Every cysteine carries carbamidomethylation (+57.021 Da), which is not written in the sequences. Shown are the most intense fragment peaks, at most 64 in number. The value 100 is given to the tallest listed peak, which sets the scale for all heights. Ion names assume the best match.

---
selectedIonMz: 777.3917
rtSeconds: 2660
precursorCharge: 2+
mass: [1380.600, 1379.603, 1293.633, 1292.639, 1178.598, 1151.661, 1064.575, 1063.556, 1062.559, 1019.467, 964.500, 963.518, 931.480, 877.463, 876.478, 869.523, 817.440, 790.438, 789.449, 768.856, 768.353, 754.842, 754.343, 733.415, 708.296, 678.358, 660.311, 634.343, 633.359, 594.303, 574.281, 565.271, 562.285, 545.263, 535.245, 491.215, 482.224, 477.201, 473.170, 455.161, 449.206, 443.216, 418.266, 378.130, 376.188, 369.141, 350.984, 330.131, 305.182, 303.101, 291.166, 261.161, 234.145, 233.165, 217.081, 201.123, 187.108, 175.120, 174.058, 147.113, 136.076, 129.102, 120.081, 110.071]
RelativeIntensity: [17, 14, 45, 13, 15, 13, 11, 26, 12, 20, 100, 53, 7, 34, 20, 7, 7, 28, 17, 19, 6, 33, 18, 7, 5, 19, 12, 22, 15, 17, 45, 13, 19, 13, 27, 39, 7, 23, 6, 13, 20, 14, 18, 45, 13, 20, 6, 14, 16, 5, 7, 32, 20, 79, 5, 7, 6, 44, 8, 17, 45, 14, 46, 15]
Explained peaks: [(964.500, "y10"), (233.165, "a2"), (120.081, "immonium F"), (378.130, "int FDD"), (1293.633, "y13"), (491.215, "b4"), (877.463, "y9"), (261.161, "b2"), (790.438, "y8"), (1063.556, "y11"), (477.201, "int FDDV"), (634.343, "y6"), (234.145, "y2"), (418.266, "y4"), (147.113, "y1"), (305.182, "y3"), (1178.598, "y12"), (330.131, "int DDV"), (129.102, "y1-H2O"), (376.188, "b3"), (733.415, "y7"), (187.108, "int VS"), (217.081, "int SQ[+0.9840]")]
Sequence: IFDDVSSGVSQ[+0.9840]LASK
Estimated confidence: 99%
Modified residues: deamidation on Q11 | Molecular formula: C67H108N16O26 | Monoisotopic mass: 1552.7621 Da | Precursor mass error: +4.4 ppm | Share of listed intensity explained: 49% | Backbone bonds with an ion: 12 of 14 | Neutral mass: 1552.769 Da | Residues the ladder does not order: I1-F2, S10-Q11

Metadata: The origin of the sample is Homo sapiens. Proteolysis was carried out with trypsin. Fragmentation technique: HCD.